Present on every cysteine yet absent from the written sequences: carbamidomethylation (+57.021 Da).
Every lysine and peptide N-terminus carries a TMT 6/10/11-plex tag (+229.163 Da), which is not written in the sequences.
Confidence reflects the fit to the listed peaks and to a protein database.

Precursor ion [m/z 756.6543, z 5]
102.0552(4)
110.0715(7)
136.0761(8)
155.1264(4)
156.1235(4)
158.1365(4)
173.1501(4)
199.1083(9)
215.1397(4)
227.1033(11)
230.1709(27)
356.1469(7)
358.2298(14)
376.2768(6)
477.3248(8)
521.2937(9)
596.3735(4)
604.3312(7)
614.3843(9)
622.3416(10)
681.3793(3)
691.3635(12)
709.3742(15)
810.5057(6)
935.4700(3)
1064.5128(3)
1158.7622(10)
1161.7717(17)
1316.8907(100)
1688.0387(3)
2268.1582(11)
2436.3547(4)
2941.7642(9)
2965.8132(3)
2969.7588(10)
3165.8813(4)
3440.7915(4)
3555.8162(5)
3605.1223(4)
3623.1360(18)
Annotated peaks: 102.0552 -> imm E | 110.0715 -> imm H | 230.1709 -> whole tag | 376.2768 -> y1 | 477.3248 -> y2 | 596.3735 -> y3-18 | 614.3843 -> y3 | 810.5057 -> y5 | 2941.7642 -> a18 | 2965.8132 -> y18 | 2969.7588 -> b18 | 3165.8813 -> b20
Rank 1: LNEIDKESQKPFEVKGPLPVHTK
Estimated confidence: possible, 60%
Measured neutral mass: 3778.235 Da

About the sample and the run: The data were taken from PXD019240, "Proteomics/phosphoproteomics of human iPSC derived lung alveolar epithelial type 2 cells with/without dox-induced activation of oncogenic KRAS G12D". The sample was sourced from Homo sapiens. Recorded for this sample: strain: iPSC line with NKX2-1 GFP and SFTPC tdTomato reporters; material: iPSC-derived alveolar epithelial type 2 cells; genotype: doxycycline-inducible KRAS G12D in AAVS1; extract: whole proteome; tmt mix: doxycycline vs vehicle. Protein cleavage by trypsin. The measurements were made on Q Exactive HF-X. Charge deconvolution was applied to those fragments whose charge was readable.